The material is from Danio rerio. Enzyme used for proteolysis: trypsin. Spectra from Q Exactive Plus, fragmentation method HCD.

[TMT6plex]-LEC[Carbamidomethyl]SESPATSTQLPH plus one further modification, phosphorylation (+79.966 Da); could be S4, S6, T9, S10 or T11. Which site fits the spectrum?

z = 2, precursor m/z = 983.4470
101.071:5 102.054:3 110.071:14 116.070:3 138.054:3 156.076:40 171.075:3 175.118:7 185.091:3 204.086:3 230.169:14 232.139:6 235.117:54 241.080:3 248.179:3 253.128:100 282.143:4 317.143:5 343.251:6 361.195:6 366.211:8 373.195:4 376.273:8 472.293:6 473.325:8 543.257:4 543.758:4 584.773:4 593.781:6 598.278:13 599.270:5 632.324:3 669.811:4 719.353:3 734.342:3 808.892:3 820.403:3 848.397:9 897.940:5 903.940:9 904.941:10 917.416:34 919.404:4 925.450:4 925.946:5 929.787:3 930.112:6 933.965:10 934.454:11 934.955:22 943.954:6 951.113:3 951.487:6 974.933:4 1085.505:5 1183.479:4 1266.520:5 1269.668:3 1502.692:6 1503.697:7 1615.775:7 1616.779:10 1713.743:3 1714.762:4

S6 is the modified position, so the peptide reads [TMT6plex]-LEC[Carbamidomethyl]SES[Phospho]PATSTQLPH. S6, not S4, is consistent with b4 at 719.353 and b5 at 848.397. y9 at 951.487 and b8 at 1183.479 can be matched with the modification on S6, but not with it on T9. Localization to S6 is in line with y9 at 951.487 and b8 at 1183.479; localization to S10 is not.

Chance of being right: 0.99
Peak identities: 101.071 [Q immonium], 102.054 [E immonium], 110.071 [H immonium], 156.076 [y1], 230.169 [tag ion], 235.117 [y2-H2O], 253.128 [y2], 317.143 [int. STQ], 343.251 [b1], 366.211 [y3], 472.293 [b2], 632.324 [b3], 719.353 [b4], 820.403 [a5], 848.397 [b5], 917.416 [b6-H3PO4], 934.454 [prec-H3PO4(2+)], 934.955 [prec-H3PO4(2+)+i], 951.487 [y9], 974.933 [prec-NH3(2+)], 1085.505 [b8-H3PO4], 1183.479 [b8], 1266.520 [b9-H2O], 1502.692 [b12-H3PO4], 1503.697 [b12-H3PO4+i], 1615.775 [b13-H3PO4], 1616.779 [b13-H3PO4+i], 1713.743 [b13]